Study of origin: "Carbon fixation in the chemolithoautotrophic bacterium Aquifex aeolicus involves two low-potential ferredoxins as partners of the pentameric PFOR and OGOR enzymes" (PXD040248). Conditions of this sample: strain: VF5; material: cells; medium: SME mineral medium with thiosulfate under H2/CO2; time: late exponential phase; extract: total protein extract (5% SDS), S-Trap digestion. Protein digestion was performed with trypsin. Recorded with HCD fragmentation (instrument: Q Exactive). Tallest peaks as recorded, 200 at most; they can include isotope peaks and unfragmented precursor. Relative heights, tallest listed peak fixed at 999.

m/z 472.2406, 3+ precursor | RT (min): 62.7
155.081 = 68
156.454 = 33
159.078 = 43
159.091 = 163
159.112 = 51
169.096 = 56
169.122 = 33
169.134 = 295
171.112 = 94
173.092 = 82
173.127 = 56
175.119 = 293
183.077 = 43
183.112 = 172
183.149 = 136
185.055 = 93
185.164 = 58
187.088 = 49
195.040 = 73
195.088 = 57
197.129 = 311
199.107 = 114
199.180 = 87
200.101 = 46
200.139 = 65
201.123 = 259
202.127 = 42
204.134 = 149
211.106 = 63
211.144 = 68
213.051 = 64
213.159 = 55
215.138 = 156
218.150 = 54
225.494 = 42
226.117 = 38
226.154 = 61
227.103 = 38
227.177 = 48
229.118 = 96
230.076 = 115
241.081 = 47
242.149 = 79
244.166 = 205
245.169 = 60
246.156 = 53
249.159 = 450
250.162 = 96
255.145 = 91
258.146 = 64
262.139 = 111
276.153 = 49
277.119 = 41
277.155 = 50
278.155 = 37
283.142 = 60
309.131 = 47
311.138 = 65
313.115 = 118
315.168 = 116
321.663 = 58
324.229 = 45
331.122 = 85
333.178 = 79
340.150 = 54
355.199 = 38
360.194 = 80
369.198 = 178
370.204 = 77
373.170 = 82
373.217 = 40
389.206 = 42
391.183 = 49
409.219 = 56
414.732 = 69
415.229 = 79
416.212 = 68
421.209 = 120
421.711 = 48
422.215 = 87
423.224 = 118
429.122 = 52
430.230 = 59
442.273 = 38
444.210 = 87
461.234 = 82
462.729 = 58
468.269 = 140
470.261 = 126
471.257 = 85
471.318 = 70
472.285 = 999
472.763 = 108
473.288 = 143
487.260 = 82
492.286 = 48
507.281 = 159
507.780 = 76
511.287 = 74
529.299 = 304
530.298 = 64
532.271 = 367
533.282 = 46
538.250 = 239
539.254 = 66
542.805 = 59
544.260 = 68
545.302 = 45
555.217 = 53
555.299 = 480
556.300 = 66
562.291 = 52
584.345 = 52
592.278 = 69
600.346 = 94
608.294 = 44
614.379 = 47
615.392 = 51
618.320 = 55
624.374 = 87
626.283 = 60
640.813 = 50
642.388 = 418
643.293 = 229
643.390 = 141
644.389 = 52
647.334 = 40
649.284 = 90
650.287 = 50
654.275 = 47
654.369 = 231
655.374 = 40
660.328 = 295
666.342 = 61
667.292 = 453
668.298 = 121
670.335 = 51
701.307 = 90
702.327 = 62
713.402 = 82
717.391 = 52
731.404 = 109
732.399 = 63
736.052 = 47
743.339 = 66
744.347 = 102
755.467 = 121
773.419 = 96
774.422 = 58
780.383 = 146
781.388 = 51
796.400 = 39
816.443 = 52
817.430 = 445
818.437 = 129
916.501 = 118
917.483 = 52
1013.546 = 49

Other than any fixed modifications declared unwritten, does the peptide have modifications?
No reportable modification.

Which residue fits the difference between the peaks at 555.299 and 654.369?
The match is valine (V): gap 99.070, residue mass 99.068.

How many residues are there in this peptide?
13 residues.

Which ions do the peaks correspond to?
y(1) 175.119, b(2)-NH3 213.051, b(2) 230.076, b(3)-H2O 313.115, b(3) 331.122, PVY internal 360.194, y(3) 369.198, y(3) iso1 370.204, y(7)++ 409.219, y(4) 468.269, y(9)++ 507.281, y(9)++ iso1 507.780, y(10)++ 542.805, y(5) 555.299, y(5) iso1 556.300, y(6) 654.369, y(6) iso1 655.374, b(7)-H2O 743.339, y(7) 817.430, y(7) iso1 818.437, y(8) 916.501, y(9) 1013.546

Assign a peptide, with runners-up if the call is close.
{"DNTAPVYVSVGHR": 0.99}

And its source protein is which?
Endonuclease V (nfi, O66824), residues 171 to 183.

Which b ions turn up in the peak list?
b2 and b3.

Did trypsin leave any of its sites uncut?
Missed sites: 0.

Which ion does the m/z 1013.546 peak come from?
That peak, m/z 1013.546, is y(9): the last 9 residues (PVYVSVGHR), charge 1+.